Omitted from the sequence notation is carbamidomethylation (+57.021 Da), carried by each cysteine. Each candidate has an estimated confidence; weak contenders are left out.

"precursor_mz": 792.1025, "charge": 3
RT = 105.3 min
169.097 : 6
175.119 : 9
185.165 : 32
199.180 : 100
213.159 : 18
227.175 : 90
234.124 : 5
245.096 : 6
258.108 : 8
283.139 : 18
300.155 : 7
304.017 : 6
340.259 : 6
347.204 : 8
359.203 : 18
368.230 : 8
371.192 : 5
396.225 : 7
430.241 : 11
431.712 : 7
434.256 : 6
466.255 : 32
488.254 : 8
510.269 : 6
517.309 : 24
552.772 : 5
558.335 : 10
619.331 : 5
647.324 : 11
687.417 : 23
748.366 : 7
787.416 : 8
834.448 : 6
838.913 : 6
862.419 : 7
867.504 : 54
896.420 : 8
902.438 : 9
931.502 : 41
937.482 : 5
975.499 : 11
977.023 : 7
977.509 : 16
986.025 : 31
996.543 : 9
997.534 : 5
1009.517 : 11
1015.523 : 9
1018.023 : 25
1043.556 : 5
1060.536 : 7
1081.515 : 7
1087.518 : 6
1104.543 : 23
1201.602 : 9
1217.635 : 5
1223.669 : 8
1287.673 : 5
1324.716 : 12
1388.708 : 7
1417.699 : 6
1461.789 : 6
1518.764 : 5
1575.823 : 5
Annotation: internal PA = 169.097 | y(1) = 175.119 | a(2) = 199.180 | b(2) = 227.175 | internal PM(ox) = 245.096 | internal PAN = 283.139 | b(3) = 340.259 | y(3) = 347.204 | internal IPAN = 396.225 | y(9)-CH4SO(2+) = 434.256 | y(9)(2+) = 466.255 | internal PANIN = 510.269 | y(5) = 517.309 | internal PANINH = 647.324 | y(7) = 687.417 | y(8) = 834.448 | y(9)-CH4SO = 867.504 | y(9) = 931.502 | y(19)-CH4SO(2+) = 986.025 | y(10)-CH4SO = 996.543 | y(19)-NH3(2+) = 1009.517 | y(19)(2+) = 1018.023 | y(10) = 1060.536 | y(12)-CH4SO = 1223.669 | y(12) = 1287.673 | y(13)-CH4SO = 1324.716 | y(13) = 1388.708 | y(14)-CH4SO = 1461.789 | y(15)-CH4SO = 1575.823
Ranked matches:
- LIIPANINHTNLEPM(ox)GIGIATR 0.99
Formula: C104H176N30O31S
Calculated mass: 2373.2839 Da
Precursor mass error: +0.8 ppm
Matched intensity: 65%
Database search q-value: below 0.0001
Protein's organism: Helicobacter cinaedi
Measured neutral mass: 2373.286 Da

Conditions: Sample source (organism): Helicobacter cinaedi CCUG 18818 = ATCC BAA-847. The digest was prepared with trypsin. Instrument of acquisition: Q Exactive HF.